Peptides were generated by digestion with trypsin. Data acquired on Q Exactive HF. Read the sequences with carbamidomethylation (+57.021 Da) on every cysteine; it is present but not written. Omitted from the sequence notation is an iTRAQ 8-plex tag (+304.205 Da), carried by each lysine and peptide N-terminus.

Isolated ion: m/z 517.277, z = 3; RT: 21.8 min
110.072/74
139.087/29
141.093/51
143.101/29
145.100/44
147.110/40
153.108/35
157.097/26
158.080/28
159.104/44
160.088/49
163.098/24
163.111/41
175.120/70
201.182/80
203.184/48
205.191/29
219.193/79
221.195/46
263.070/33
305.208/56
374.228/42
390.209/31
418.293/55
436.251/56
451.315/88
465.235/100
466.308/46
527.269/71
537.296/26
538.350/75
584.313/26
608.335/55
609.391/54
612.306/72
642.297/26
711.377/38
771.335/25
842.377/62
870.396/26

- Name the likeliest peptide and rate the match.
  MTAM[Oxidation]DAASK [almost certain]

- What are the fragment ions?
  [(436.251, "b1"), (451.315, "y1"), (537.296, "b2"), (538.350, "y2"), (608.335, "b3"), (609.391, "y3"), (870.396, "b5")]

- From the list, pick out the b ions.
  b1, b2, b3 and b5.

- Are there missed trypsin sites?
  None present.

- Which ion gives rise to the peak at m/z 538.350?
  m/z 538.350 corresponds to y2, i.e. the last 2 residues (SK), charge 1+.